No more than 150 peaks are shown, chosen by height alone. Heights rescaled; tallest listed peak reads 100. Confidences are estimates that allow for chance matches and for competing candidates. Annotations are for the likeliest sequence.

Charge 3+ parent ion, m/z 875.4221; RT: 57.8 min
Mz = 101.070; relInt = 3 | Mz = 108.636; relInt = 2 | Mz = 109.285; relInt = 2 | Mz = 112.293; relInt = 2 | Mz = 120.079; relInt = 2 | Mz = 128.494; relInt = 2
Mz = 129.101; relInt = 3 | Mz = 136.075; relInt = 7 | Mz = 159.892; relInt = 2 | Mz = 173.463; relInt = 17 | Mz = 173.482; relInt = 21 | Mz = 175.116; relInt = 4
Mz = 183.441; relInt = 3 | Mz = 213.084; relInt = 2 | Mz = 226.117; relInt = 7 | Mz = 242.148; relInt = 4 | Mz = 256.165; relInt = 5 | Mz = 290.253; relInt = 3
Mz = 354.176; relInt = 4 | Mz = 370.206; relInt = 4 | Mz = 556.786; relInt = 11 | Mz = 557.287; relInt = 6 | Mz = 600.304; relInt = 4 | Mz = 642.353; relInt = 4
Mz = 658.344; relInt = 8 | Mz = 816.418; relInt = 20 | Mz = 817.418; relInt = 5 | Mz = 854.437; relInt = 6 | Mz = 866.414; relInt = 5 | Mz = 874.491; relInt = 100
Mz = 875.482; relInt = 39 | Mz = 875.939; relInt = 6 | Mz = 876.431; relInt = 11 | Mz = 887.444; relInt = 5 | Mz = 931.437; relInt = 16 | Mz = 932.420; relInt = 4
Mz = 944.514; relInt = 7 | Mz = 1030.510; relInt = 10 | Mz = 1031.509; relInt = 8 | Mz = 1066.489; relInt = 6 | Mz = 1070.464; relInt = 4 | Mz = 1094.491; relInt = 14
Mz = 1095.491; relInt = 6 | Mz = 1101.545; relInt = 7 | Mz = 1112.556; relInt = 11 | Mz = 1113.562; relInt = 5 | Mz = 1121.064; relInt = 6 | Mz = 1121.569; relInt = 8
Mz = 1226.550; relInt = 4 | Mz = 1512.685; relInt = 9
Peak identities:
m/z 175.116: y1
m/z 658.344: y6
m/z 887.444: y8
m/z 1112.556: y10
m/z 556.786: y10 2+
m/z 600.304: y11 2+
m/z 642.353: b6
m/z 931.437: b8
m/z 1094.491: b9
m/z 1512.685: b13
m/z 1066.489: a9
m/z 256.165: int GVV
m/z 354.176: int PQQ
m/z 101.070: immonium Q
m/z 120.079: immonium F
m/z 136.075: immonium Y
m/z 557.287: y10 2+ iso1
m/z 1095.491: b9 iso1
m/z 1113.562: y10 iso1
Best hit: RGVVTEEC(cam)YPFSSPQQTPAEVSR
Est. probability: 90%
PTMs: carbamidomethylation on C8; Molecular formula: C112H174N32O39S; Theoretical neutral mass: 2623.2337 Da; Precursor mass error: +4.1 ppm; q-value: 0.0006; Source protein: Tubulointerstitial nephritis antigen-like protein (ROHU_020718, A0A498MW04); Observed mass: 2623.244 Da

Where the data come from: The biological material was derived from Labeo rohita. Conditions of this sample: material: intestine tissue; treatment: vehicle (PBS injection); time: 48 hours post infection. Digested with trypsin. Spectra were recorded on Orbitrap Fusion using HCD fragmentation.